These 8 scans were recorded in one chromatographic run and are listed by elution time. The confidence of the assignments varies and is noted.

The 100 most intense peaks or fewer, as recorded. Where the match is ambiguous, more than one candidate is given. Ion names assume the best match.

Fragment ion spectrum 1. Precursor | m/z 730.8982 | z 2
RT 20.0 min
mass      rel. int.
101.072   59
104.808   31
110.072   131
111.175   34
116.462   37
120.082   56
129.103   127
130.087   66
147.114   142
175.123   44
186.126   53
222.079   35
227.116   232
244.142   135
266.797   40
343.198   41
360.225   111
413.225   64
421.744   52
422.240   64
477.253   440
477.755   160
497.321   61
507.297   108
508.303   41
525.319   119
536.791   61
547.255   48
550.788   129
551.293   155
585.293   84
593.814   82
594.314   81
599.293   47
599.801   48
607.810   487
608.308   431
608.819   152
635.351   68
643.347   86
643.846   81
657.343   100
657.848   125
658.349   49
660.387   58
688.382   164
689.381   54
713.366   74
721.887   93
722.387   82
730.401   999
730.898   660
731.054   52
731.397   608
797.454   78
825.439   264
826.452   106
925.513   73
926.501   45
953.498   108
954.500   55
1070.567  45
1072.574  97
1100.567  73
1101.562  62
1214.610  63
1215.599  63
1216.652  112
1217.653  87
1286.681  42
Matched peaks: 147.11 (y1), 360.23 (y3), 507.30 (y4), 635.35 (y5), 1216.65 (y10), 244.14 (b2), 525.32 (b5), 688.38 (b6), 825.44 (b7), 413.23 (b7++), 953.50 (b8), 477.25 (b8++), 1100.57 (b9), 550.79 (b9++), 1214.61 (b10), 607.81 (b10++), 657.34 (b11++), 129.10 (y1-H2O), 130.09 (y1-NH3), 343.20 (y3-NH3), 227.12 (b2-NH3), 599.29 (b10-NH3++), 497.32 (a5), 660.39 (a6), 1072.57 (a9), 721.89 (p-NH3++), 730.40 (p++), 101.07 (immonium Q), 110.07 (immonium H), 120.08 (immonium F), 477.76 (b8++ M+1), 508.30 (y4 M+1), 551.29 (b9++ M+1), 608.31 (b10++ M+1), 657.85 (b11++ M+1), 658.35 (b11++ M+2), 689.38 (b6 M+1), 722.39 (p-NH3++ M+1), 730.90 (p++ M+1), 731.40 (p++ M+2), 954.50 (b8 M+1), 1101.56 (b9 M+1), 1217.65 (y10 M+1)
Possible identities: {"SRPAIYHQFNVK via the M+1 peak": "99%"}
Modified residues: none
Molecular formula: C67H102N20O17
Matched intensity: 81%
Taxon: Saccharomyces cerevisiae
Measured neutral mass: 1459.782 Da (M+1 peak)

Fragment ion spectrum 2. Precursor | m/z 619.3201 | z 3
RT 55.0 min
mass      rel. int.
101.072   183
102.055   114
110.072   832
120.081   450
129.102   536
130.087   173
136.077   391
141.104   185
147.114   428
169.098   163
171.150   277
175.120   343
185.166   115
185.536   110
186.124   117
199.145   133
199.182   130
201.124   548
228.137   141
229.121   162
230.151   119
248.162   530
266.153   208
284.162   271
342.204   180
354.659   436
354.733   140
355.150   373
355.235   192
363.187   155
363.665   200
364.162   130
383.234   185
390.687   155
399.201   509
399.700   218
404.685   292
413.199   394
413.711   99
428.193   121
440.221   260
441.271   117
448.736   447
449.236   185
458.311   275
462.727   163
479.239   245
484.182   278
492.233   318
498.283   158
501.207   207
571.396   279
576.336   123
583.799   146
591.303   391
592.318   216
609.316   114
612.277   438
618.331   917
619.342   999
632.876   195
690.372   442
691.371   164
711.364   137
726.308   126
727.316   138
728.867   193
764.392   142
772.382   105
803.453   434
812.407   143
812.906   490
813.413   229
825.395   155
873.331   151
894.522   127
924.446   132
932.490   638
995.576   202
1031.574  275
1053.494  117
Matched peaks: 147.11 (y1), 248.16 (y2), 363.19 (y3), 492.23 (y4), 591.30 (y5), 690.37 (y6), 803.45 (y7), 932.49 (y8), 1031.57 (y9), 484.18 (b4), 612.28 (b5), 726.31 (b6), 363.67 (b6++), 825.40 (b7), 413.20 (b7++), 924.45 (b8), 462.73 (b8++), 1053.49 (b9), 583.80 (b10++), 129.10 (y1-H2O), 130.09 (y1-NH3), 230.15 (y2-H2O), 354.66 (b6-H2O++), 355.15 (b6-NH3++), 404.69 (b7-NH3++), 342.20 (int(VEI)), 441.27 (int(VVEI)), 102.06 (immonium E), 691.37 (y6 M+1)
Possible identities: {"RN[-17.0265]DDKNVVEIVVEDTK": "55%", "RNDDKN[-17.0265]VVEIVVEDTK": "15%", "something unlisted": "30%"}
Measured neutral mass: 1854.938 Da

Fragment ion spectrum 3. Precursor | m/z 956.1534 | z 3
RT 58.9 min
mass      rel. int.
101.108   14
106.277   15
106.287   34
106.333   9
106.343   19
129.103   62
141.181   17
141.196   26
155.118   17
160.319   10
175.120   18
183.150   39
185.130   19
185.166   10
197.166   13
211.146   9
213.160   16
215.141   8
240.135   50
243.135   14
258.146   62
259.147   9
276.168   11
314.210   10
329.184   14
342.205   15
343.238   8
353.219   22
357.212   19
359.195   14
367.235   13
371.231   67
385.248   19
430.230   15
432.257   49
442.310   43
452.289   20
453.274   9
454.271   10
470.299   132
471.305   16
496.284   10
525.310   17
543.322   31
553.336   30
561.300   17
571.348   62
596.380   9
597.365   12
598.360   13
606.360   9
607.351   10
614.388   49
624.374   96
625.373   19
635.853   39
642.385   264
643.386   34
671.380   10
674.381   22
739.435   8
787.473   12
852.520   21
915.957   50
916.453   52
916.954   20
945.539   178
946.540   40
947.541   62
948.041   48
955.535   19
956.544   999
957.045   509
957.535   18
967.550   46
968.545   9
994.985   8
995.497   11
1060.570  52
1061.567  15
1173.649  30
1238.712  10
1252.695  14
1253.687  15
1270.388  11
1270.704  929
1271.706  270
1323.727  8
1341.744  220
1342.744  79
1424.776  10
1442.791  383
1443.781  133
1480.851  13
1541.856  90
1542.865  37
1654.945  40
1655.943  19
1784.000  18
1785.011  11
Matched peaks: 175.12 (y1), 994.99 (y17++), 101.11 (immonium K)
Possible identities: {"YGISPLFVSMVSKPSEQHVQIM[+15.9949]ESR via the M+1 peak": "20%", "YGISPLFVSM[+15.9949]VSKPSEQHVQIMESR via the M+1 peak": "15%", "something unlisted": "65%"}
Measured neutral mass: 2865.438 Da (M+1 peak)

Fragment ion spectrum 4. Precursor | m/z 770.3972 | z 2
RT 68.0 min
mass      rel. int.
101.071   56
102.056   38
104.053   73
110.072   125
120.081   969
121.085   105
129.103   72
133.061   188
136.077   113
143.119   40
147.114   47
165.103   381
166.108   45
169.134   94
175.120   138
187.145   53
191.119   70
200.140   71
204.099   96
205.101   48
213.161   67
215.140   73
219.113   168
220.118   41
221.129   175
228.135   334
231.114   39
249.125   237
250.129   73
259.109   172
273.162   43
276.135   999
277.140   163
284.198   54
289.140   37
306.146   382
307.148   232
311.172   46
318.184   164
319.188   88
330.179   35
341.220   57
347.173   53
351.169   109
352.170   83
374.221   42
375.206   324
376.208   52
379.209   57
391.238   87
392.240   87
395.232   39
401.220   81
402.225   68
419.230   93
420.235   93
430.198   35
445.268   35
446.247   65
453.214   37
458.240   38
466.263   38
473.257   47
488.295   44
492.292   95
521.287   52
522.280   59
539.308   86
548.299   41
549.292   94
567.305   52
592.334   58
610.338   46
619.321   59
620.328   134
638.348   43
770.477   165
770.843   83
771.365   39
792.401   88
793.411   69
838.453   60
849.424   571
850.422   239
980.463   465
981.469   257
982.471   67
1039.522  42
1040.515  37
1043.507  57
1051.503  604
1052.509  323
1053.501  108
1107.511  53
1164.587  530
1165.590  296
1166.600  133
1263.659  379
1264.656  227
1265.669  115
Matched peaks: 175.12 (y1), 379.21 (y3), 492.29 (y4), 792.40 (y7), 849.42 (y8), 980.46 (y9), 1051.50 (y10), 1164.59 (y11), 1263.66 (y12), 276.14 (b2), 375.21 (b3), 488.30 (b4), 259.11 (b2-NH3), 200.14 (int(QV-CO)), 213.16 (int(VL)), 228.14 (int(QV)), 284.20 (int(VLA)), 318.18 (int(LGF)), 341.22 (int(QVL)), 101.07 (immonium Q), 102.06 (immonium E), 104.05 (immonium M), 120.08 (immonium F), 121.09 (immonium F M+1), 277.14 (b2 M+1), 376.21 (b3 M+1), 793.41 (y7 M+1), 850.42 (y8 M+1), 981.47 (y9 M+1), 982.47 (y9 M+2), 1052.51 (y10 M+1), 1165.59 (y11 M+1), 1166.60 (y11 M+2), 1264.66 (y12 M+1), 1265.67 (y12 M+2)
Possible identities: {"FQVLAMGGNELGFR via the M+1 peak": "99%"}
Modified residues: none
Molecular formula: C69H107N19O19S
Matched intensity: 60%
Taxon: Saccharomyces cerevisiae
Measured neutral mass: 1538.780 Da (M+1 peak)

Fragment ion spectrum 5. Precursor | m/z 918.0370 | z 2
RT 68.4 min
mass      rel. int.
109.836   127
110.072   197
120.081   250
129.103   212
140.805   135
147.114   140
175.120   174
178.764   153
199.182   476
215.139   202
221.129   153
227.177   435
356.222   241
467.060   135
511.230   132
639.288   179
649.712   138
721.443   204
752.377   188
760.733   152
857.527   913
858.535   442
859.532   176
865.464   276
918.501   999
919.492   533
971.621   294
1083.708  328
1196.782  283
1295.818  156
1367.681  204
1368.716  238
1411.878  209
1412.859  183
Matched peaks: 175.12 (y1), 857.53 (y7), 1083.71 (y9), 1196.78 (y10), 1411.88 (y12), 511.23 (b5), 639.29 (b6), 752.38 (b7), 865.46 (b8), 199.18 (int(LL-CO)), 227.18 (int(LL)), 110.07 (immonium H), 858.54 (y7 M+1), 859.53 (y7 M+2)
Possible identities: {"ATHNSQLLLPPLVLYR": "90%"}
Modified residues: none
Molecular formula: C85H139N23O22
Error: +7.0 ppm
Matched intensity: 48%
Taxon: Saccharomyces cerevisiae
Measured neutral mass: 1834.059 Da

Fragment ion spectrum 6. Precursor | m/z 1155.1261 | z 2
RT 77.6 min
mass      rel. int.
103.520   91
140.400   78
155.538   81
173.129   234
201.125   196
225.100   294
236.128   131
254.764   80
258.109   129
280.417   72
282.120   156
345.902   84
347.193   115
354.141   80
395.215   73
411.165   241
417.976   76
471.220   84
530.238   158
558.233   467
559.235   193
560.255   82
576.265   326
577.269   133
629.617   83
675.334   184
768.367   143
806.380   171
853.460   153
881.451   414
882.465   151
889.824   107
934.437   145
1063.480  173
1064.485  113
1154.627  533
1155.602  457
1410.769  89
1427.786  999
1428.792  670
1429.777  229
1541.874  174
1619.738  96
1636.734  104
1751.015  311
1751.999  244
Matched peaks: 1427.79 (y13), 1751.02 (y16), 225.10 (b2), 282.12 (b3), 411.17 (b4), 558.23 (b5), 768.37 (b7), 881.45 (b8), 853.46 (b16++), 1410.77 (y13-NH3), 530.24 (a5), 1154.63 (p++), 173.13 (int(LS-CO)), 201.13 (int(LS)), 559.24 (b5 M+1), 1428.79 (y13 M+1)
Possible identities: {"SHGEFPLIPVVLQNSSELSVR via the M+1 peak": "90%"}
Modified residues: none
Molecular formula: C103H166N28O32
Matched intensity: 56%
Taxon: Saccharomyces cerevisiae
Measured neutral mass: 2308.238 Da (M+1 peak)

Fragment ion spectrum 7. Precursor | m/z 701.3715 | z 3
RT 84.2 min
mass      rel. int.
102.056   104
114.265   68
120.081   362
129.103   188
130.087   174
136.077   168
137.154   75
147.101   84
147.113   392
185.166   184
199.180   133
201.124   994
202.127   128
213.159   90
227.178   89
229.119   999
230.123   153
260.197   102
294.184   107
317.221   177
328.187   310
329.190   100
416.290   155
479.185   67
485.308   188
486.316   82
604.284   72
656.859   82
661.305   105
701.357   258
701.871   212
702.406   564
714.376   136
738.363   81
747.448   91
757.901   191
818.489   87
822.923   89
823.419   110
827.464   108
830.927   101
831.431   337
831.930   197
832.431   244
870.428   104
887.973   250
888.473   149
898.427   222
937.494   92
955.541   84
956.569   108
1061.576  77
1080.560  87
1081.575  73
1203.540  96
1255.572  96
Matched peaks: 147.11 (y1), 260.20 (y2), 317.22 (y3), 416.29 (y4), 747.45 (y7), 818.49 (y8), 955.54 (y9), 656.86 (y12++), 714.38 (y13++), 831.43 (y15++), 887.97 (y16++), 937.49 (y17++), 229.12 (b2), 328.19 (b3), 129.10 (y1-H2O), 130.09 (y1-NH3), 201.12 (a2), 185.17 (int(LV-CO)), 213.16 (int(LV)), 102.06 (immonium E), 120.08 (immonium F), 202.13 (a2 M+1), 230.12 (b2 M+1), 329.19 (b3 M+1), 831.93 (y15++ M+1), 832.43 (y15++ M+2), 888.47 (y16++ M+1)
Possible identities: {"DLVIFSDELN[+0.9840]HASMIVGIK": "90%"}
Modified residues: deamidation on N10
Molecular formula: C94H152N22O30S
Error: +7.7 ppm
Matched intensity: 63%
Taxon: Saccharomyces cerevisiae
Measured neutral mass: 2101.093 Da

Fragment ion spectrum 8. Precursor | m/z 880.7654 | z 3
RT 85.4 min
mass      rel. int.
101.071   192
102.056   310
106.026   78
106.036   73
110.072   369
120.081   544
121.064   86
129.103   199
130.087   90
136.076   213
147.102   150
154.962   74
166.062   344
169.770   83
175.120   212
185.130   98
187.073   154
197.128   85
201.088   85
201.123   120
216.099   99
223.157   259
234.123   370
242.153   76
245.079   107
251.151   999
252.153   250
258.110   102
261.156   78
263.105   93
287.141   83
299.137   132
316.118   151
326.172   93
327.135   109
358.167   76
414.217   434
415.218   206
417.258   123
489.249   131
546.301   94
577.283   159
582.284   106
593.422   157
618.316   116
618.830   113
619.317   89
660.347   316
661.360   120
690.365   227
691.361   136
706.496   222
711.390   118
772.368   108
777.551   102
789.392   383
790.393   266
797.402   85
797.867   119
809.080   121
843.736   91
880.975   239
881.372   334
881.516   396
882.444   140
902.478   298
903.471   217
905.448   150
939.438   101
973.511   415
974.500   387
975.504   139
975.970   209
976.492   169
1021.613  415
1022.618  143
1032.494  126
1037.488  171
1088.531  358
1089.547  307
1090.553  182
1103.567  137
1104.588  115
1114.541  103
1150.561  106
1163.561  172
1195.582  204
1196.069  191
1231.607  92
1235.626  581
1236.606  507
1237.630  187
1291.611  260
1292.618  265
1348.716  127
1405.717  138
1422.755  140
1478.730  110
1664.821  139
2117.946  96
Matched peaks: 175.12 (y1), 417.26 (y3), 546.30 (y4), 660.35 (y5), 789.39 (y6), 902.48 (y7), 973.51 (y8), 1088.53 (y9), 1235.63 (y10), 618.32 (y10++), 1348.72 (y11), 251.15 (b2), 414.22 (b3), 577.28 (b4), 690.37 (b5), 905.45 (b7), 976.49 (b8), 1291.61 (b11), 772.37 (y6-NH3), 223.16 (a2), 258.11 (int(AAD)), 316.12 (int(ADE)), 101.07 (immonium Q), 102.06 (immonium E), 110.07 (immonium H), 120.08 (immonium F), 136.08 (immonium Y), 252.15 (b2 M+1), 415.22 (b3 M+1), 790.39 (y6 M+1), 1292.62 (b11 M+1)
Possible identities: {"LHYYLSQAADEIFDALENENKR via the M+1 peak": "35%", "LHYYLSQ[+0.9840]AADEIFDALENENKR": "15%", "something unlisted": "50%"}
Measured neutral mass: 2639.274 Da (M+1 peak)

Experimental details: Source organism: Saccharomyces cerevisiae. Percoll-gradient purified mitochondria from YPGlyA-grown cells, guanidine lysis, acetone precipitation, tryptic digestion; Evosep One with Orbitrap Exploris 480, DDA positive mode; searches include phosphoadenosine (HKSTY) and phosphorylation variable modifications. Protein digestion was performed with trypsin. Fragmented using HCD.